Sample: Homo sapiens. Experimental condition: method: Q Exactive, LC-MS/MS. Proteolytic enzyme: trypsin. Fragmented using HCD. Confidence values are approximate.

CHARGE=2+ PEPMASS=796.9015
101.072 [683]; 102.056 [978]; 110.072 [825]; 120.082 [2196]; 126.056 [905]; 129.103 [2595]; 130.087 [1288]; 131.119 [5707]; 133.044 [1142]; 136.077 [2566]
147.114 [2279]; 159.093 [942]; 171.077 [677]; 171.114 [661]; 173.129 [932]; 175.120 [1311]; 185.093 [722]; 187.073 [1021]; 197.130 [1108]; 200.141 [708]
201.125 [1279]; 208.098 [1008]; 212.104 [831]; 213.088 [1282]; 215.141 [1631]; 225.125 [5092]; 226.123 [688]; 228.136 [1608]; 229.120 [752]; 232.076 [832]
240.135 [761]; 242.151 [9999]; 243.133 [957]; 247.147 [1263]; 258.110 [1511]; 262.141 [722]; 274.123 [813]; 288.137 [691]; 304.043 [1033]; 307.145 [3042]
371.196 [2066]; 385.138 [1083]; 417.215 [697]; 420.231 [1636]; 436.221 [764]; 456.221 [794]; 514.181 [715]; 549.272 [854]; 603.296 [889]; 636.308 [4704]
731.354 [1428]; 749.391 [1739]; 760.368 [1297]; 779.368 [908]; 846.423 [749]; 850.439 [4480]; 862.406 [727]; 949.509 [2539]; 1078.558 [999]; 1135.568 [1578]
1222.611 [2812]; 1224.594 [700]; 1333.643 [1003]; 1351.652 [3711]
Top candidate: LQESGQ(deam)VTISELC(cam)K - 0.99
Calculated mass: 1591.7763 Da
Precursor mass error: +7.6 ppm
Matched intensity: 66%
Precursor neutral mass: 1591.788 Da
Order not fixed by the main ion series: L1-Q2
What each peak is: 242.151 -> b2, 225.125 -> b2-NH3, 636.308 -> y5, 850.439 -> y7, 1351.652 -> y12, 307.145 -> y2, 1222.611 -> y11, 129.103 -> y1-H2O, 949.509 -> y8, 147.114 -> y1, 371.196 -> b3, 749.391 -> y6, 420.231 -> y3, 215.141 -> internal TI, 1135.568 -> y10, 258.110 -> internal QE, 731.354 -> y13-H2O++, 130.087 -> y1-NH3, 201.125 -> internal VT, 133.044 -> imm. C(cam), 197.130 -> internal TI-H2O, 187.073 -> internal GQ(deam), 1333.643 -> y12-H2O, 1078.558 -> y9, 102.056 -> imm. E, 243.133 -> internal EL, 173.129 -> internal VT-CO, 603.296 -> y11-NH3++, 549.272 -> y4, 274.123 -> internal LC(cam), 229.120 -> internal Q(deam)V, 417.215 -> y7-NH3++, 101.072 -> imm. Q